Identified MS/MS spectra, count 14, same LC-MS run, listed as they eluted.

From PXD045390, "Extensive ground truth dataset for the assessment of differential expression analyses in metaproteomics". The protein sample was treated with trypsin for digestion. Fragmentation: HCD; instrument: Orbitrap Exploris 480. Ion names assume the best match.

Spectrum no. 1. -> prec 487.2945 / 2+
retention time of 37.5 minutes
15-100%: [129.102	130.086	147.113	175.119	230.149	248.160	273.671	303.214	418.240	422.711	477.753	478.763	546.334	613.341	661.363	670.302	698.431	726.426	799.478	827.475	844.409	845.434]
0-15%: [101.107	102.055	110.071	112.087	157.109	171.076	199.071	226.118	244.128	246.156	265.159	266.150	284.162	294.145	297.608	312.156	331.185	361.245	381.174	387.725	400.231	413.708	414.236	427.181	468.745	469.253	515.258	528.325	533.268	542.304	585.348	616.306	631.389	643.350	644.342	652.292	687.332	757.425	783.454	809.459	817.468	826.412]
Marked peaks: 129.102 [y1-H2O] | 726.426 [b7] | 613.341 [b6] | 248.160 [y2] | 147.113 [y1] | 698.431 [a7] | 827.475 [b8] | 130.086 [y1-NH3] | 230.149 [y2-H2O] | 799.478 [a8] | 542.304 [b5] | 414.236 [b8++] | 809.459 [b8-H2O] | 101.107 [Imm-K] | 585.348 [a6] | 112.087 [Imm-R-NH3] | 361.245 [y3]
Likeliest peptide: RNLTGAITK
Confidence: very strong

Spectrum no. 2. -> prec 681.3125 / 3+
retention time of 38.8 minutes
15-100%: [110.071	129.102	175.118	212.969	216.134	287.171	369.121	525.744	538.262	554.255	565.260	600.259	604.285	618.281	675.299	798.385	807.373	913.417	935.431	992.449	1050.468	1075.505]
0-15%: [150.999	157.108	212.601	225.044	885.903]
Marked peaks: 807.373 [y8] | 110.071 [Imm-H] | 913.417 [b8] | 992.449 [y10] | 565.260 [y11++] | 935.431 [y9] | 525.744 [b9++] | 618.281 [b11++] | 798.385 [b7] | 554.255 [b10++] | 175.118 [y1] | 1050.468 [b9] | 600.259 [b5] | 675.299 [b13++] | 157.108 [y1-H2O]
Likeliest peptide: RPEGC[+57.0215]VVDHGQGGSYNGPR
Confidence: strong

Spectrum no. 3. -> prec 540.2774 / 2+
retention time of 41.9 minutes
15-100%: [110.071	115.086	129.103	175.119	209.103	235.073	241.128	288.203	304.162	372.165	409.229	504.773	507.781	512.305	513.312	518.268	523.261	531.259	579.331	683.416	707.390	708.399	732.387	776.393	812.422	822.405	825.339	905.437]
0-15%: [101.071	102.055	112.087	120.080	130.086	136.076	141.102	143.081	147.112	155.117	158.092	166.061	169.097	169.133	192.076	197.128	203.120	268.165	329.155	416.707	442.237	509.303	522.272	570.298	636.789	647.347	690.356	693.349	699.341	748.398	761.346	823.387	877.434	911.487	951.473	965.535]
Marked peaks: 175.119 [y1] | 304.162 [y2] | 776.393 [b6] | 905.437 [b7] | 822.405 [y6] | 241.128 [b2-NH3] | 693.349 [y5] | 112.087 [Imm-R-NH3] | 102.055 [Imm-E] | 748.398 [a6] | 647.347 [b5] | 120.080 [Imm-F] | 158.092 [y1-NH3]
Likeliest peptide: TREIFEER
Confidence: very strong

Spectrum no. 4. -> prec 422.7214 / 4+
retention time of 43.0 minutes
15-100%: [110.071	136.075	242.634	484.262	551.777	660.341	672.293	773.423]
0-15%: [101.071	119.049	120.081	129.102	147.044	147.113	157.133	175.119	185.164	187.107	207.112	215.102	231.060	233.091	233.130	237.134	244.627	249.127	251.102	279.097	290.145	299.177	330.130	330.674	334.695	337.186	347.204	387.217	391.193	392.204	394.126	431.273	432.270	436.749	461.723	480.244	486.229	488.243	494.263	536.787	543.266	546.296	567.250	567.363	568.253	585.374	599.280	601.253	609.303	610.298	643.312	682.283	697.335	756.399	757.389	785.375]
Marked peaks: 110.071 [Imm-H] | 488.243 [y4] | 175.119 [y1] | 101.071 [Imm-Q] | 391.193 [y3] | 244.627 [y4++] | 290.145 [y2] | 536.787 [b9++] | 599.280 [y5-NH3]
Likeliest peptide: IKHWIEHGAQPTDR
Confidence: strong
Further peaks fit a co-eluting peptide: YDDVLNDQRK, 3+, precursor 422.54. Ions: 147.113 [y1] | 279.097 [b2] | 394.126 [b3] | 431.273 [y3] | 546.296 [y4] | 660.341 [y5] | 773.423 [y6]

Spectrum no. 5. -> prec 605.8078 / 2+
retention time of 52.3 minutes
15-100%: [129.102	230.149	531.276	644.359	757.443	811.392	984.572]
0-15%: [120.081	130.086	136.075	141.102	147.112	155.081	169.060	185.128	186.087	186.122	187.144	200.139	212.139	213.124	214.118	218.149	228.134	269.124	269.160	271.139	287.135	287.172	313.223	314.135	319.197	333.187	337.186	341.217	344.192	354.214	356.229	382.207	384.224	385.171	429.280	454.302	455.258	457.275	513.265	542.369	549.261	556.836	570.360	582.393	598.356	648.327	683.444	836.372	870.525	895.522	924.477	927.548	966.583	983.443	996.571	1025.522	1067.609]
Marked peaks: 811.392 [y7] | 186.087 [b2] | 648.327 [y6] | 1025.522 [y9] | 287.135 [b3] | 269.124 [b3-H2O] | 549.261 [y5] | 924.477 [y8] | 169.060 [b2-NH3] | 513.265 [y9++] | 333.187 [y3] | 382.207 [b4-H2O] | 136.075 [Imm-Y]
Likeliest peptide: GQTIYVTDASR
Confidence: strong

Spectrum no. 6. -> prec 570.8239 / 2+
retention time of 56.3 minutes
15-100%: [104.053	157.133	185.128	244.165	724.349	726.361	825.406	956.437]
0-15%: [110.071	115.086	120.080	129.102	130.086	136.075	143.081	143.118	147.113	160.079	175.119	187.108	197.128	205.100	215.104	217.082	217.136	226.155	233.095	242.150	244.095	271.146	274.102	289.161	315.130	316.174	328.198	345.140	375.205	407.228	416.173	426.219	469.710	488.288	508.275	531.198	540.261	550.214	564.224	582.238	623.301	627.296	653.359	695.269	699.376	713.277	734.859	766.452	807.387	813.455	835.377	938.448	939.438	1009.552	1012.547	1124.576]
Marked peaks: 104.053 [Imm-M] | 129.102 [y1-H2O] | 147.113 [y1] | 375.205 [y3] | 813.455 [y7] | 407.228 [y7++] | 653.359 [b6] | 488.288 [y4] | 130.086 [y1-NH3] | 1012.547 [y9] | 328.198 [b3] | 699.376 [y6-NH3]
Likeliest peptide: KAQPLDIPMK
Confidence: strong
Runners-up: KAQPLDIMPK (very weak)
The order of two neighbouring residues is in doubt.
Further peaks fit a co-eluting peptide: AAVDTGADAIVVSNHGGR, 3+, precursor 570.62. Ions: 143.081 [b2] | 175.119 [y1] | 242.150 [b3] | 289.161 [y3] | 426.219 [y4] | 540.261 [y5] | 627.296 [y6] | 726.361 [y7] | 1009.552 [y10] | 1124.576 [y11]

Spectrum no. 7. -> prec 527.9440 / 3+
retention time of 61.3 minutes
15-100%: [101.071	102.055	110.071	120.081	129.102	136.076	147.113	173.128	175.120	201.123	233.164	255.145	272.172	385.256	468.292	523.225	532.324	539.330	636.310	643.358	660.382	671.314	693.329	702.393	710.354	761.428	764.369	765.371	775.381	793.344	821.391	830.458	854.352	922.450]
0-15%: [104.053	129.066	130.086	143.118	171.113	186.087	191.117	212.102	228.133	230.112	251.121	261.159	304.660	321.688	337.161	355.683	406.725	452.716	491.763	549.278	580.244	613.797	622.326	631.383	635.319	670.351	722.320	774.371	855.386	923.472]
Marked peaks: 532.324 [y4] | 120.081 [Imm-F] | 272.172 [y2] | 761.428 [y6] | 660.382 [y5] | 101.071 [a2] | 636.310 [b7] | 693.329 [b8] | 385.256 [y3] | 523.225 [b6] | 175.120 [y1] | 821.391 [b9] | 102.055 [Imm-E] | 110.071 [Imm-H] | 233.164 [internal FL-CO] | 255.145 [y2-NH3] | 643.358 [y5-NH3] | 452.716 [b10-H2O++] | 186.087 [internal GQ] | 230.112 [internal QT] | 337.161 [b4] | 129.066 [b2] | 171.113 [internal IG] | 261.159 [internal FL] | 212.102 [internal QT-H2O] | 143.118 [internal IG-CO]
Likeliest peptide: GAAHGEIGQTQFLPR
Confidence: very strong

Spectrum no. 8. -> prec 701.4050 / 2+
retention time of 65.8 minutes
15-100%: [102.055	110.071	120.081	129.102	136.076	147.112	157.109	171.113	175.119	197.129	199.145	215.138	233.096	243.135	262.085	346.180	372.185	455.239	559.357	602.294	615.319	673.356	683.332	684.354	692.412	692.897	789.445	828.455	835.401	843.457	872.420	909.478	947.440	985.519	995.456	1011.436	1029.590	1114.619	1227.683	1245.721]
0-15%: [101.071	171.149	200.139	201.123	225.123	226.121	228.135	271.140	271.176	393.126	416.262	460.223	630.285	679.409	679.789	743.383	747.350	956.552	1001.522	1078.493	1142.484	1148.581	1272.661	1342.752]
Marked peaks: 175.119 [y1] | 692.897 [precursor-NH3++] | 1227.683 [b11] | 1114.619 [b10] | 692.412 [precursor-H2O++] | 102.055 [Imm-E] | 843.457 [b7] | 559.357 [y5] | 1245.721 [y11] | 789.445 [y7] | 157.109 [y1-H2O] | 1001.522 [b9] | 271.176 [y2-NH3]
Likeliest peptide: RILTETEASLIR
Confidence: very strong

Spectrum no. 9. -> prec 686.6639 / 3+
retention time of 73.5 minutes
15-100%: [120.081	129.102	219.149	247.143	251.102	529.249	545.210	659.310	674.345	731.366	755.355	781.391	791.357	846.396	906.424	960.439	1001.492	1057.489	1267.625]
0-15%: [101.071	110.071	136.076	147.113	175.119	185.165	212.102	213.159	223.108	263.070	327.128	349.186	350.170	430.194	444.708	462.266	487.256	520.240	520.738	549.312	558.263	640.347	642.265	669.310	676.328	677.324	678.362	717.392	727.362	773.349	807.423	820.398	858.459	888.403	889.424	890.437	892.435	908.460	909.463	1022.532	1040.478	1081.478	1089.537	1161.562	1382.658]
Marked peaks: 219.149 [a2] | 120.081 [Imm-F] | 1057.489 [y10] | 529.249 [y10++] | 1001.492 [b9] | 731.366 [y7] | 906.424 [y17++] | 247.143 [b2] | 1267.625 [y12] | 960.439 [y9] | 791.357 [b7] | 846.396 [y8] | 674.345 [y6] | 462.266 [y4] | 175.119 [y1] | 349.186 [y3] | 888.403 [b8] | 212.102 [internal PN] | 520.738 [y10-NH3++] | 327.128 [internal PND] | 520.240 [y10-H2O++] | 773.349 [b7-H2O] | 1382.658 [y13] | 430.194 [internal GDEK] | 676.328 [b6] | 444.708 [b8++] | 820.398 [y15++]
Likeliest peptide: FVGDEKDPLPNDGPDISSR
Confidence: very strong

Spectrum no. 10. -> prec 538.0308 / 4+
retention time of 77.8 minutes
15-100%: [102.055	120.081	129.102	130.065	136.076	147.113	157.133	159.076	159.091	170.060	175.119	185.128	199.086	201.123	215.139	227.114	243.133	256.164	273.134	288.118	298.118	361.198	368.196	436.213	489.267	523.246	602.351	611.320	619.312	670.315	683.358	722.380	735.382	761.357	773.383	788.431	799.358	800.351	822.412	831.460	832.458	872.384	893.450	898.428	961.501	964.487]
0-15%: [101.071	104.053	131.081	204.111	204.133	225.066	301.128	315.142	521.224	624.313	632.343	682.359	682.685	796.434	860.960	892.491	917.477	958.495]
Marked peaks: 159.091 [Imm-W] | 273.134 [a2] | 799.358 [y7] | 619.312 [y11++] | 523.246 [y5] | 670.315 [y6] | 120.081 [Imm-F] | 436.213 [y4] | 683.358 [y12++] | 175.119 [y1] | 102.055 [Imm-E] | 898.428 [y8] | 860.960 [y15++] | 101.071 [Imm-Q] | 301.128 [b2]
Likeliest peptide: NWQELIKPNKVEFSSSSR
Confidence: very strong
Further peaks fit a co-eluting peptide: TGEWIDGIGK, 2+, precursor 538.28. Ions: 147.113 [y1] | 159.076 [b2] | 204.133 [y2] | 288.118 [b3] | 489.267 [y5] | 602.351 [y6] | 788.431 [y7] | 917.477 [y8]

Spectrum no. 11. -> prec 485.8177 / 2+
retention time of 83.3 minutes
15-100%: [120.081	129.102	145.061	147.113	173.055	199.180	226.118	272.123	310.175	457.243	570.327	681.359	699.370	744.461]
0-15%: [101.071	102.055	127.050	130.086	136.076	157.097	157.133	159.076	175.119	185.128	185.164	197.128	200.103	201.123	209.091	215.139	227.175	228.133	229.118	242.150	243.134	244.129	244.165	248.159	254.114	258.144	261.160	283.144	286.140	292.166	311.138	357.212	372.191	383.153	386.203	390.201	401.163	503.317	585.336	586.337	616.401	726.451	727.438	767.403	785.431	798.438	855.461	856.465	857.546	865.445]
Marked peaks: 129.102 [y1-H2O] | 147.113 [y1] | 199.180 [a2] | 744.461 [y7] | 130.086 [y1-NH3] | 101.071 [Imm-Q] | 616.401 [y6] | 227.175 [b2] | 727.438 [y7-NH3] | 503.317 [y5] | 857.546 [y8] | 726.451 [y7-H2O] | 248.159 [y2]
Likeliest peptide: LLQLAAITK
Confidence: very strong
Further peaks fit a co-eluting peptide: DGVEIFYK, 2+, precursor 485.75. Ions: 173.055 [b2] | 272.123 [b3] | 310.175 [y2] | 401.163 [b4] | 457.243 [y3] | 570.327 [y4] | 699.370 [y5] | 798.438 [y6] | 855.461 [y7]

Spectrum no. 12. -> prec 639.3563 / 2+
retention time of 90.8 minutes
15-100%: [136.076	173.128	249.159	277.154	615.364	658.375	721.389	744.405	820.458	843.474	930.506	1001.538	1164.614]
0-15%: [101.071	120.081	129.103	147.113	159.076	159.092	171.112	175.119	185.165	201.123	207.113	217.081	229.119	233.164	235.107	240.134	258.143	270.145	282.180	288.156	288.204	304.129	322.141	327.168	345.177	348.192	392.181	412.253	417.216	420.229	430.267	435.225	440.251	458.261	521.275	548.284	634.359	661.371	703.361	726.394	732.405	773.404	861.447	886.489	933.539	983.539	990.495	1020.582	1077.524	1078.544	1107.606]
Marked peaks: 820.458 [y7] | 721.389 [y6] | 171.112 [b2] | 327.168 [b4-H2O] | 933.539 [y8] | 1107.606 [y10] | 521.275 [y4] | 240.134 [b3-H2O] | 1020.582 [y9] | 345.177 [b4] | 258.143 [b3] | 147.113 [y1] | 430.267 [a5] | 129.103 [y1-H2O] | 634.359 [y5] | 420.229 [y3] | 440.251 [b5-H2O] | 458.261 [b5]
Likeliest peptide: IGSSIVSLTC[+57.0215]LK
Confidence: strong
Further peaks fit a co-eluting peptide: LYASVEPMVLR, 2+, precursor 639.35. Ions: 175.119 [y1] | 277.154 [b2] | 288.204 [y2] | 348.192 [b3] | 435.225 [b4] | 615.364 [y5] | 744.405 [y6] | 843.474 [y7] | 930.506 [y8] | 990.495 [b9] | 1001.538 [y9]

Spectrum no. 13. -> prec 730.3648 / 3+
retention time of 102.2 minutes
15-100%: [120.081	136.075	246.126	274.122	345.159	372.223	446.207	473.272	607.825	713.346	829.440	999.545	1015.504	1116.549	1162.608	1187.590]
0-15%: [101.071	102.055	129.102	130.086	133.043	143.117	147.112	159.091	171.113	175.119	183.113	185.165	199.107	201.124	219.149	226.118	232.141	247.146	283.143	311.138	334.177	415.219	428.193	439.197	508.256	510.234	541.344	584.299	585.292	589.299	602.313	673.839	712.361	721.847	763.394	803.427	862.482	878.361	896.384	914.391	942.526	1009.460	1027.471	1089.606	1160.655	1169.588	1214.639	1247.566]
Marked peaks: 136.075 [Imm-Y] | 372.223 [y3] | 829.440 [y7] | 999.545 [y9] | 120.081 [Imm-F] | 473.272 [y4] | 713.346 [y6-NH3] | 1162.608 [y10] | 602.313 [y5] | 283.143 [a2] | 1247.566 [b11] | 914.391 [b8] | 101.071 [Imm-Q] | 1027.471 [b9] | 147.112 [y1] | 439.197 [b3] | 712.361 [y6-H2O] | 226.118 [internal PQ] | 129.102 [y1-H2O] | 942.526 [y8] | 896.384 [b8-H2O] | 311.138 [b2] | 143.117 [internal GL-CO] | 171.113 [internal GL] | 585.292 [y5-NH3] | 584.299 [y5-H2O] | 510.234 [b4] | 199.107 [internal TP] | 102.055 [Imm-E] | 130.086 [y1-NH3] | 1009.460 [b9-H2O] | 415.219 [y7++] | 334.177 [internal LYG]
Likeliest peptide: FYQASTSELYGLVQETPQK
Confidence: very strong
Further peaks fit a co-eluting peptide: C[+57.0215]IATPDMMPLVGR, 2+, precursor 730.85. Ions: 175.119 [y1] | 232.141 [y2] | 274.122 [b2] | 345.159 [b3] | 446.207 [b4] | 541.344 [y5] | 803.427 [y7] | 1015.504 [y9] | 1116.549 [y10] | 1187.590 [y11]

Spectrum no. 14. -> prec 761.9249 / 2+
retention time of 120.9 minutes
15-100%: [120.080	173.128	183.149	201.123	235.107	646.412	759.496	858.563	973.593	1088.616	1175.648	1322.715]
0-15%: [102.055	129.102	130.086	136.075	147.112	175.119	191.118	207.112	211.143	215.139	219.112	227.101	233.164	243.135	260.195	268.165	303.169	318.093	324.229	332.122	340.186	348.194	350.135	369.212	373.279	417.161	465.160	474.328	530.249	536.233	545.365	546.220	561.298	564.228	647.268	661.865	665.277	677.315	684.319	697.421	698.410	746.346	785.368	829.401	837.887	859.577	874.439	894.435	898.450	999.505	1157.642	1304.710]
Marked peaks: 120.080 [Imm-F] | 173.128 [a2] | 1175.648 [y11] | 201.123 [b2] | 759.496 [y7] | 1322.715 [y12] | 1088.616 [y10] | 646.412 [y6] | 973.593 [y9] | 235.107 [internal FS] | 858.563 [y8] | 465.160 [internal FSDD] | 348.194 [b3] | 147.112 [y1] | 474.328 [y4] | 207.112 [internal FS-CO] | 545.365 [y5] | 260.195 [y2] | 350.135 [internal FSD] | 373.279 [y3] | 129.102 [y1-H2O] | 332.122 [internal FSD-H2O] | 1304.710 [y12-H2O] | 130.086 [y1-NH3] | 1157.642 [y11-H2O] | 647.268 [b6-H2O] | 318.093 [internal SDD] | 215.139 [internal LT] | 665.277 [b6] | 417.161 [internal SDDV] | 661.865 [y12++]
Likeliest peptide: SLFSDDVLTATILK
Confidence: very strong